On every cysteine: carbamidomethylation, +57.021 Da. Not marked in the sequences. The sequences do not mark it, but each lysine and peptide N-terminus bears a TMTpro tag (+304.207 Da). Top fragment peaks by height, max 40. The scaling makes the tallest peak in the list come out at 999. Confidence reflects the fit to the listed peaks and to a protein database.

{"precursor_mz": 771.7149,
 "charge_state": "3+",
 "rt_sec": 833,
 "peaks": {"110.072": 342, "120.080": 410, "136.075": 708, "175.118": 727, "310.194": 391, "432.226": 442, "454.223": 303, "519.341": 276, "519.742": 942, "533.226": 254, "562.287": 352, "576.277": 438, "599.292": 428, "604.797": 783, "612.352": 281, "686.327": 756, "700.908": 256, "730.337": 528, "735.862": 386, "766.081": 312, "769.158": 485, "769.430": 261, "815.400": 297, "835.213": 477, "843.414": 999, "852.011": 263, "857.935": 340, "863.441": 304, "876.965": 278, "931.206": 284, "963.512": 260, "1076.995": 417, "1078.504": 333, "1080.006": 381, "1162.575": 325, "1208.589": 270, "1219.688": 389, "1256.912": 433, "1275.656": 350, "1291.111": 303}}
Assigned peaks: Imm-F at 120.080, Imm-Y at 136.075, y1 at 175.118, b6^2+ at 519.742, b7^2+ at 576.277, y4 at 599.292, b8^2+ at 604.797, b9^2+ at 686.327, y5 at 730.337, b10^2+ at 735.862, y6 at 843.414, b12^2+ at 857.935, y9 at 1162.575, b8 at 1208.589, y10 at 1275.656
Peptide call: RDDMESLGYVLMYFNR 0.99
Modifications: only the fixed ones | Molecular formula: C96[13C]7H158N24[15N]2O30S2 | Monoisotopic mass: 2312.1254 Da | Mass error: -1.1 ppm | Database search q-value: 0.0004 | Protein: Casein kinase I isoform alpha (CSNK1A1, P48729) | Precursor neutral mass: 2312.123 Da | Order taken from the database: R1-S6, Y13-N15

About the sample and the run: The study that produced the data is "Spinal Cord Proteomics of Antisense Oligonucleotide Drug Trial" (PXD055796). organism=Homo sapiens. Conditions of this sample: run type: fraction series; material: spinal cord tissue; extract: high-pH reversed-phase peptide fraction; fraction: 05. Peptides were produced with trypsin as the protease. Measured on Orbitrap Astral (HCD).